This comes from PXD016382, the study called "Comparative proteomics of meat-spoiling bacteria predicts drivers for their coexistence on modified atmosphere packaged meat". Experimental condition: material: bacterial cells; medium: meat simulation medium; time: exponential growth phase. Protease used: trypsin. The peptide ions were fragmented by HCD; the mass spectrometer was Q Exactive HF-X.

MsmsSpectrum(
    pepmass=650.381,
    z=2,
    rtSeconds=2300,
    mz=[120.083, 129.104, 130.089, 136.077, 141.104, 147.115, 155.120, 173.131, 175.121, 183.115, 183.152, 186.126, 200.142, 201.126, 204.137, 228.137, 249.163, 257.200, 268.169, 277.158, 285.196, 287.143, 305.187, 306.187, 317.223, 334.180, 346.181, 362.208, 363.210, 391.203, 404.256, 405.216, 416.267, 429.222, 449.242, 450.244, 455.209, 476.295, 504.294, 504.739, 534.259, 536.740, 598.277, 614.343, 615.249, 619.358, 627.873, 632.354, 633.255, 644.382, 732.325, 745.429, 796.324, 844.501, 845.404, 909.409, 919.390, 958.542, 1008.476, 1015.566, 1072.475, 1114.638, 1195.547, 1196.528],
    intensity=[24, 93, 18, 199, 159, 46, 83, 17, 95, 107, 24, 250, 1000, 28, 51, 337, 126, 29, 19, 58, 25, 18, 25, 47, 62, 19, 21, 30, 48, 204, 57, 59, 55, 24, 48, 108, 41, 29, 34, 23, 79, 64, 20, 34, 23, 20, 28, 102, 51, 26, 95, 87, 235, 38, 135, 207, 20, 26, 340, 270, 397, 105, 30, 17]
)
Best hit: K(cam)VGNVTLDQIR, 50% or (cam)-KVGNVTLDQIR, 40%
Localization is not certain.
Precursor neutral mass: 1298.747 Da
Peak annotations (first sequence): y_1 175.121 | a_2 257.200 | b_2-NH3 268.169 | b_2 285.196 | y_3 416.267 | y_5 644.382 | y_6 745.429 | y_7 844.501 | y_8 958.542 | y_9 1015.566 | y_10 1114.638